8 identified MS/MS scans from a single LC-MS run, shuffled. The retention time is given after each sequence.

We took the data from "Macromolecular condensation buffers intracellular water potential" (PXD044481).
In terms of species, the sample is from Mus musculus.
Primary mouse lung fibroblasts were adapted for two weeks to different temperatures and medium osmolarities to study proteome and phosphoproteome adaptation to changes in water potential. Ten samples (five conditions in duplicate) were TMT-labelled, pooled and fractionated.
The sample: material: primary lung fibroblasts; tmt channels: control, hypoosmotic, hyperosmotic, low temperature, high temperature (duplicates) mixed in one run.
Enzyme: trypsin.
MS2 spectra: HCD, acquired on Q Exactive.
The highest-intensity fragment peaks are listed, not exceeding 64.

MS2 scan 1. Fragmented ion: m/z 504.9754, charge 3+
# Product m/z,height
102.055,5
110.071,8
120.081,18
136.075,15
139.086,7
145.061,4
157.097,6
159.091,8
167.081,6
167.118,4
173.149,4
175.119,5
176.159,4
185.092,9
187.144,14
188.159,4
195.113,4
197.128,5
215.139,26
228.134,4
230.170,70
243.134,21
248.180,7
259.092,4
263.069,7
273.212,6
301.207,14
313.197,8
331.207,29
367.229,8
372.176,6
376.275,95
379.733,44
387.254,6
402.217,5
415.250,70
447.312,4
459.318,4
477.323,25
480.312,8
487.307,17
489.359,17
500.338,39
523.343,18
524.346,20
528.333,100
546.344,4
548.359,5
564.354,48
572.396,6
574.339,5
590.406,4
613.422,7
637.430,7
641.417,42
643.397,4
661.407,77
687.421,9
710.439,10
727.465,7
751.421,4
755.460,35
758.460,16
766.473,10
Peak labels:
  376.275 y1
  477.323 y2
  564.354 y3
  661.407 y4
  331.207 y4²⁺
  758.460 y5
  379.733 y5²⁺
  301.207 b1
  415.250 b2
  528.333 b3
  641.417 b4
  755.460 b5
  546.344 y3-H2O
  643.397 y4-H2O
  273.212 a1
  387.254 a2
  500.338 a3
  613.422 a4
  727.465 a5
  157.097 int PS-CO
  167.081 int PS-H2O
  167.118 int PP-CO
  185.092 int PS
  195.113 int PP
  228.134 int NL
  230.170 cleaved tag
Proposed peptides:
1. [TMT6plex]-ANLLNPPSTK[TMT6plex] (prob. 99%)
RT (min): 88.5

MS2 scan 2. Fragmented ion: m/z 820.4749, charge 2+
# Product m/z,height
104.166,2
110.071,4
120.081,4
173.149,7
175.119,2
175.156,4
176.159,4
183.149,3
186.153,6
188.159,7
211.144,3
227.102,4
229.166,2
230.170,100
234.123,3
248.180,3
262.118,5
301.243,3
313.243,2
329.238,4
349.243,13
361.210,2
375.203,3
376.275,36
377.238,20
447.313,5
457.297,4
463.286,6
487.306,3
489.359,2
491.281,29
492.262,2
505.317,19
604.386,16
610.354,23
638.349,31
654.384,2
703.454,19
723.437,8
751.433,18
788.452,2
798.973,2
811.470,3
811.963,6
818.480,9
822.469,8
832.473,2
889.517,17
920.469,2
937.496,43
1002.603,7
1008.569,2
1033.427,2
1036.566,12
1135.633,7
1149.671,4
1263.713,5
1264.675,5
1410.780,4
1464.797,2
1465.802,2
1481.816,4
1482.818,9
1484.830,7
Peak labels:
  376.275 y1
  505.317 y2
  604.386 y3
  703.454 y4
  818.480 y5
  889.517 y6
  1002.603 y7
  1149.671 y8
  1263.713 y9
  377.238 b1
  491.281 b2
  638.349 b3
  751.433 b4
  822.469 b5
  937.496 b6
  1036.566 b7
  1135.633 b8
  1264.675 b9
  487.306 y2-H2O
  920.469 b6-NH3
  349.243 a1
  463.286 a2
  610.354 a3
  723.437 a4
  1008.569 a7
  811.470 precursor-H2O²⁺
  811.963 precursor-NH3²⁺
  234.123 int NF-CO
  262.118 int NF
  375.203 int NFI
  120.081 imm F
  230.170 cleaved tag
Proposed peptides:
1. [TMT6plex]-FNFIADVVEK[TMT6plex] (prob. 99%)
RT (min): 143.2

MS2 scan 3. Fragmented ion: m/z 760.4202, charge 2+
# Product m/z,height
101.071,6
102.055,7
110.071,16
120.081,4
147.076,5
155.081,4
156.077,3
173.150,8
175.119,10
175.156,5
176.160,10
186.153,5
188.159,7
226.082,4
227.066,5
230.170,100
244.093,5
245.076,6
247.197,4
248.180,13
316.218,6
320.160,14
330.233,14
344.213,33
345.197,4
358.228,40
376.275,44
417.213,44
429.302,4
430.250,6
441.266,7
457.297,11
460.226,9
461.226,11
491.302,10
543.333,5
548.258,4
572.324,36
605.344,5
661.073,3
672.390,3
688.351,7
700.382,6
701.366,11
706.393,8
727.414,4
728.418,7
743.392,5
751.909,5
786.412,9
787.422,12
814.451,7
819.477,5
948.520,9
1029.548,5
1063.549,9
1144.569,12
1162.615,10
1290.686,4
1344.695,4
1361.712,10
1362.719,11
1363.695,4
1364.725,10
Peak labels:
  376.275 y1
  491.302 y2
  605.344 y3
  819.477 y5
  430.250 b2
  701.366 b5
  1029.548 b8
  1144.569 b9
  751.909 precursor-NH3²⁺
  102.055 imm E
  230.170 cleaved tag
Proposed peptides:
1. [TMT6plex]-EASPSTLNDK[TMT6plex] (prob. 85%)
2. [TMT6plex]-EASPSLTNDK[TMT6plex] (prob. 10%)
These differ by one swap of neighbours.
RT (min): 70.7

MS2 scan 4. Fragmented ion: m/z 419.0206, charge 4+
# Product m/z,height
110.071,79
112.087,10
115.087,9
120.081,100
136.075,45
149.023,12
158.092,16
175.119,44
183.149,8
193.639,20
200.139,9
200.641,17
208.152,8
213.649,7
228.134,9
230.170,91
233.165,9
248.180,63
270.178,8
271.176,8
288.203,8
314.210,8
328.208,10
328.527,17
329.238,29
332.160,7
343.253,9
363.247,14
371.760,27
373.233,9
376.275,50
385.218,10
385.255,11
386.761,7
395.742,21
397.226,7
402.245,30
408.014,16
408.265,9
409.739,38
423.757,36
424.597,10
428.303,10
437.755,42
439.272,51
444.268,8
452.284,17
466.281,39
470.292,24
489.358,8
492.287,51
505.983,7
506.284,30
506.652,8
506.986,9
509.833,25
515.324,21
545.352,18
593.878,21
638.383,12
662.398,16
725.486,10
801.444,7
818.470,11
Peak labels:
  376.275 y1
  371.760 y4²⁺
  428.303 y5²⁺
  509.833 y6²⁺
  545.352 y7²⁺
  593.878 y8²⁺
  193.639 b1²⁺
  328.208 b4²⁺
  818.470 b5
  409.739 b5²⁺
  466.281 b6²⁺
  725.486 y4-NH3
  363.247 y4-NH3²⁺
  470.292 b2-NH3
  638.383 b4-NH3
  801.444 b5-NH3
  332.160 int PAY
  112.087 imm R-NH3
  136.075 imm Y
  230.170 cleaved tag
Proposed peptides:
1. [TMT6plex]-RTPAYIPIRK[TMT6plex] (prob. 98%)
RT (min): 77.1

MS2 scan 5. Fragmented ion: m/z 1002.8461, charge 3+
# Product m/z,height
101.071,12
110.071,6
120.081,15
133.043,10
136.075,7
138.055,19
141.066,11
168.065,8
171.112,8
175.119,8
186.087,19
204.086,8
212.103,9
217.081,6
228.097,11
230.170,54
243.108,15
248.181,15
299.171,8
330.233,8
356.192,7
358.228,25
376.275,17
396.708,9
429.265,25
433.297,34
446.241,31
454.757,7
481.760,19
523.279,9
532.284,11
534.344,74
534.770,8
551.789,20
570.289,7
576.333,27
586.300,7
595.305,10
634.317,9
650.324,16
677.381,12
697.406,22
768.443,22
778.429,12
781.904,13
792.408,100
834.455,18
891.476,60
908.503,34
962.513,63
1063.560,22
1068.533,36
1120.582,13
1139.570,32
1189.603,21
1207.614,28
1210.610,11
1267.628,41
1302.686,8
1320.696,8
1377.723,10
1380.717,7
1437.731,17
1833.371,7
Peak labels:
  376.275 y1
  433.297 y2
  534.344 y3
  697.406 y4
  768.443 y5
  358.228 b1
  429.265 b2
  576.333 b3
  677.381 b4
  792.408 b5
  891.476 b6
  962.513 b7
  1063.560 b8
  1120.582 b9
  1207.614 b10
  1320.696 b11
  1377.723 b12
  908.503 y7-CH4SO
  1068.533 y8-CH4SO
  1139.570 y9-CH4SO
  1210.610 y10-CH4SO
  1267.628 y11-CH4SO
  1380.717 y12-CH4SO
  1437.731 y13-CH4SO
  1189.603 b10-H2O
  1302.686 b11-H2O
  330.233 a1
  171.112 int VA
  186.087 int GQ
  217.081 int TD
  243.108 int GQG
  299.171 int LGQ
  356.192 int LGQG
  101.071 imm Q
  120.081 imm F
  133.043 imm C(cam)
  136.075 imm Y
  230.170 cleaved tag
Proposed peptides:
1. [TMT6plex]-QAFTDVATGSLGQGLGAAC[Carbamidomethyl]GM[Oxidation]AYTGK[TMT6plex] (prob. 90%)
RT (min): 115.5

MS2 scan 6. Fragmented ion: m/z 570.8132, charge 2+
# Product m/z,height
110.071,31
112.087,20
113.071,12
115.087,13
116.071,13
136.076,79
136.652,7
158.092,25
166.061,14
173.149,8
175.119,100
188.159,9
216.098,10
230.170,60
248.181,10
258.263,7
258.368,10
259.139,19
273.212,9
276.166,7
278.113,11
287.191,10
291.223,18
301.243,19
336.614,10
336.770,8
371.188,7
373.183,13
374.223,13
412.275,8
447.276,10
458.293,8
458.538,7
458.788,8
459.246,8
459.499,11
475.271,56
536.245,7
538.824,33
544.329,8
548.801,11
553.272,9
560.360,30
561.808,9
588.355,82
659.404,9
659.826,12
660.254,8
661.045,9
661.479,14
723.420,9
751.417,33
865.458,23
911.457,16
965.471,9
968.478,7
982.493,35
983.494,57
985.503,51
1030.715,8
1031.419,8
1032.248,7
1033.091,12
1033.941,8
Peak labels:
  175.119 y1
  276.166 y2
  553.272 y4
  287.191 b1
  374.223 b2
  475.271 b3
  588.355 b4
  751.417 b5
  865.458 b6
  158.092 y1-NH3
  259.139 y2-NH3
  373.183 y3-NH3
  536.245 y4-NH3
  447.276 a3
  560.360 a4
  723.420 a5
  561.808 precursor-H2O²⁺
  216.098 int NT
  278.113 int YN
  112.087 imm R-NH3
  136.076 imm Y
  230.170 cleaved tag
Proposed peptides:
1. [TMT6plex]-GSTIYNTR (prob. 99%)
RT (min): 43.6

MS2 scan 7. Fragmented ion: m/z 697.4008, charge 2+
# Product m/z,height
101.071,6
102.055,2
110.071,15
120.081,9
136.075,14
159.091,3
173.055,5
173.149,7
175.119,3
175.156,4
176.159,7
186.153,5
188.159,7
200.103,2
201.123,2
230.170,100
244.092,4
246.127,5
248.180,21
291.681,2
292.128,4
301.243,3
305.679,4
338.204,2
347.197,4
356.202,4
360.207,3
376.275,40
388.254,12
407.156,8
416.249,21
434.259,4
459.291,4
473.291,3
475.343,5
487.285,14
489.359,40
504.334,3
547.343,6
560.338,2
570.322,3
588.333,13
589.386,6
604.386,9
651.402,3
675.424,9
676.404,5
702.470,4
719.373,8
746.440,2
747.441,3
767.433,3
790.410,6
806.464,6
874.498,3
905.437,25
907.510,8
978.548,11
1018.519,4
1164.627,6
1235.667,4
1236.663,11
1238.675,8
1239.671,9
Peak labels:
  376.275 y1
  489.359 y2
  604.386 y3
  675.424 y4
  806.464 y5
  907.510 y6
  978.548 y7
  416.249 b1
  487.285 b2
  588.333 b3
  719.373 b4
  790.410 b5
  905.437 b6
  1018.519 b7
  570.322 b3-H2O
  388.254 a1
  459.291 a2
  560.338 a3
  159.091 imm W
  230.170 cleaved tag
Proposed peptides:
1. [TMT6plex]-WATMADLK[TMT6plex] (prob. 99%)
RT (min): 123.2

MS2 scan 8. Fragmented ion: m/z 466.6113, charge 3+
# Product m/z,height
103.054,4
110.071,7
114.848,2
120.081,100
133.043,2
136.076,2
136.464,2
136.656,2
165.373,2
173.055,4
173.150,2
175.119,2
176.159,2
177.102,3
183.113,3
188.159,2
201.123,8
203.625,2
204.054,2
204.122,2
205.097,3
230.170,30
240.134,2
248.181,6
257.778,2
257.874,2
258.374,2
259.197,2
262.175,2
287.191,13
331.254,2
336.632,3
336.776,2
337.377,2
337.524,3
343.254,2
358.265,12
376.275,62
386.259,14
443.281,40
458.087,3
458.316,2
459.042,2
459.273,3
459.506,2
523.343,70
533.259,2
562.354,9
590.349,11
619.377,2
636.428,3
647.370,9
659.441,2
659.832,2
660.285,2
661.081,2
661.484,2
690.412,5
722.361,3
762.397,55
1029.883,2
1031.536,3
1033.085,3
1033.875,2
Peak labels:
  376.275 y1
  523.343 y2
  262.175 y2²⁺
  636.428 y3
  287.191 b1
  386.259 b2
  443.281 b3
  590.349 b4
  647.370 b5
  762.397 b6
  259.197 a1
  358.265 a2
  562.354 a4
  619.377 a5
  173.055 int GD
  177.102 int GF-CO
  205.097 int GF
  120.081 imm F
  230.170 cleaved tag
Proposed peptides:
1. [TMT6plex]-GVGFGDIFK[TMT6plex] (prob. 99%)
RT (min): 137.9